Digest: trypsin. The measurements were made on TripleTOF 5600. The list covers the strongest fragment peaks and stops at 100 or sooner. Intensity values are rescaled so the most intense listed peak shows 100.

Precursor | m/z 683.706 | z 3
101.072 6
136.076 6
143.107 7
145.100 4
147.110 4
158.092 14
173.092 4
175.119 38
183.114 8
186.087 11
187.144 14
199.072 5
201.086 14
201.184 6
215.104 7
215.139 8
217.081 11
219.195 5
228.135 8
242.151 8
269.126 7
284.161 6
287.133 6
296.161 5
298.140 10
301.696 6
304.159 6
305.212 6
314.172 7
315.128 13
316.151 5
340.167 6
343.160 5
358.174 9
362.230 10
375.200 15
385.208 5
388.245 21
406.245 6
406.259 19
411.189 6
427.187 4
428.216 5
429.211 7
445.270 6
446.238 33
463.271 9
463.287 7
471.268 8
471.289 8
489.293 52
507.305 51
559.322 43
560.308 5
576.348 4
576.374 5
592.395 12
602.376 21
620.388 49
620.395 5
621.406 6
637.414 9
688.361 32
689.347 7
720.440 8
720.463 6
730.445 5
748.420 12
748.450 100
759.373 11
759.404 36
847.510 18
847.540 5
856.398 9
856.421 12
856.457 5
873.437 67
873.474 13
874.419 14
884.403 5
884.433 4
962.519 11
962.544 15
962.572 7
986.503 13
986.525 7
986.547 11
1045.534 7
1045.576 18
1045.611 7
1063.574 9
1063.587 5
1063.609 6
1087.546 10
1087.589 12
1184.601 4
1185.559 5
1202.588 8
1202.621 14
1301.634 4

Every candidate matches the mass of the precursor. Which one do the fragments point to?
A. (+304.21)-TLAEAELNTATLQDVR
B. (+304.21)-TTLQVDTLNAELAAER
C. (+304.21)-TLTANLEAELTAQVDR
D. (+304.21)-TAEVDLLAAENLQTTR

Answer: B, (+304.21)-TTLQVDTLNAELAAER. Matched b and y ions per candidate: 2 for A, 18 for B, 4 for C and 2 for D.

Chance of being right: 99%
Fragment assignments: {"y1": 175.119, "y2": 304.159, "y3": 375.200, "y4": 446.238, "y5": 559.322, "y6": 688.361, "y7": 759.404, "y8": 873.437, "y9": 986.525, "y10": 1087.589, "y11": 1202.588, "b1": 406.259, "b2": 507.305, "b3": 620.395, "b4": 748.450, "b5": 847.510, "b6": 962.544, "b7": 1063.587, "y1-NH3": 158.092, "y2-NH3": 287.133, "y3-NH3": 358.174, "y4-NH3": 429.211, "y8-NH3": 856.421, "y8-H2O++": 428.216, "y11-H2O": 1184.601, "y11-NH3": 1185.559, "b2-H2O": 489.293, "b3-H2O": 602.376, "b4-H2O": 730.445, "b7-H2O": 1045.576, "a3": 592.395, "int AE-CO": 173.092, "int NA": 186.087, "int TL-CO": 187.144, "int DT-H2O": 199.072, "int AE": 201.086, "int VD": 215.104, "int TL": 215.139, "int DT": 217.081, "int QV": 228.135, "int LQ": 242.151, "int AEL-H2O": 296.161, "int VDT-H2O": 298.140, "int AEL": 314.172, "int NAE": 315.128, "int VDT": 316.151, "int QVD": 343.160, "int AELA": 385.208, "Q immonium": 101.072, "whole tag": 305.212}